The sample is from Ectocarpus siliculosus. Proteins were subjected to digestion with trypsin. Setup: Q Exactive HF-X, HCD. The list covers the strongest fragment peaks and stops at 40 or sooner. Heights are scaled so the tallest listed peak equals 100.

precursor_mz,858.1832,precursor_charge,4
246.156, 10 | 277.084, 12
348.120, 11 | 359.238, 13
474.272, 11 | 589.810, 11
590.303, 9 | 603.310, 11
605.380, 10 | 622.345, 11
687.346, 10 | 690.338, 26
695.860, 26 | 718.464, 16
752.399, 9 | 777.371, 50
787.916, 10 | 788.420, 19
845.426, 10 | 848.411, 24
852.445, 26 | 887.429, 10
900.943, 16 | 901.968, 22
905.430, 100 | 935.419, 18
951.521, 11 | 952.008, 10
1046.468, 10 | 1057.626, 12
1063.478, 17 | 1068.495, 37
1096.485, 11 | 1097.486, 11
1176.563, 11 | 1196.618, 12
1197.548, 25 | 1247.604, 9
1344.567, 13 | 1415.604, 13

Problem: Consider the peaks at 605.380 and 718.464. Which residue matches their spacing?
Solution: Gap: 113.084 | Match: leucine or isoleucine (L/I) | Residue mass: 113.084

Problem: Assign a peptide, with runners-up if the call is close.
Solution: ILGAHILGPNAGEM[Oxidation]IAEVVLAM[Oxidation]EYGASSEDIAR 0.99

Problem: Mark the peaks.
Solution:
246.156  y2 +AR
359.238  y3 +I
474.272  y4 +D
603.310  y5 +E
690.338  y6 +S
777.371  y7 +S
848.411  y8 +A
905.430  y9 +G
1068.495  y10 +Y
1197.548  y11 +E
1344.567  y12 +M[Oxidation]
1415.604  y13 +A
605.380  b6
718.464  b7 +L
1057.626  b11
622.345  b13²⁺ +GE
695.860  b14²⁺ +M[Oxidation]
752.399  b15²⁺ +I
787.916  b16²⁺ +A
852.445  b17²⁺ +E
901.968  b18²⁺ +V
951.521  b19²⁺ +V
887.429  y9-H2O
687.346  b14-NH3²⁺
277.084  EM[Oxidation] internal
348.120  AM[Oxidation]E internal
788.420  b16²⁺ 13C